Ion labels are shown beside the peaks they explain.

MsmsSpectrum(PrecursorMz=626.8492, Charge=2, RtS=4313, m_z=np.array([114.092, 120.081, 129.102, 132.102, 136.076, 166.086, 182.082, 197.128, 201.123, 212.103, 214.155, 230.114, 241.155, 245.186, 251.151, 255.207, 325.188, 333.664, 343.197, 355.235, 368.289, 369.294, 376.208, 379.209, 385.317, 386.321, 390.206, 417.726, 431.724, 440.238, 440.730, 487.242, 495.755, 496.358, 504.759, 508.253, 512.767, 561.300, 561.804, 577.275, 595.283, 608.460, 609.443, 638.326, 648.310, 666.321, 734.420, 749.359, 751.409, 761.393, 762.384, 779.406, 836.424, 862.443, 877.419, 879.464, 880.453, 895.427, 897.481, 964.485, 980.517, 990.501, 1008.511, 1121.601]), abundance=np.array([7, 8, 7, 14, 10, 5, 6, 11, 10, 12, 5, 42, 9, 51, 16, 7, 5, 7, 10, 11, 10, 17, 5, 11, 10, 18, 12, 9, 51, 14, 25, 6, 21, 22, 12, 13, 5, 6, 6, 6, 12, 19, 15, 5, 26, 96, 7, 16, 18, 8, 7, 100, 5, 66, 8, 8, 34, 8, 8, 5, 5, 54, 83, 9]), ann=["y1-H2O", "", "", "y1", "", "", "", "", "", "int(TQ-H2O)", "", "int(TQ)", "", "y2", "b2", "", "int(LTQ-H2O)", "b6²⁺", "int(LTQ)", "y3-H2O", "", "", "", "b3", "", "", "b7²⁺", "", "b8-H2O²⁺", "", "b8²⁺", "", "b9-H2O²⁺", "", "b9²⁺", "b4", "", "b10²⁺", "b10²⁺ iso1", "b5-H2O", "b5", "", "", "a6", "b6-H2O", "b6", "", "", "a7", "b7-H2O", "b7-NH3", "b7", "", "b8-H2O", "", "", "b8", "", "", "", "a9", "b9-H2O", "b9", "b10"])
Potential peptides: {"IHQESALTQLL": "confident, 99%"}
Molecular formula: C55H93N15O18
Calculated mass: 1251.6823 Da
Precursor error: +1.2 ppm
Matched intensity: 75%
Backbone bonds with an ion: 9 of 10
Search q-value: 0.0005
Protein: Transmembrane protein 176B (TMEM176B, Q3YBM2)
Protein's organism: Homo sapiens

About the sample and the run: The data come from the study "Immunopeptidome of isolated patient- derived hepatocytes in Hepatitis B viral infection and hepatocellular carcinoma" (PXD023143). The sample was obtained from Homo sapiens. Experimental condition: extract: HLA-I bound peptides (immunoprecipitation). No protease digestion was performed before the peptides were measured. Spectra were recorded on Orbitrap Fusion Lumos using HCD fragmentation.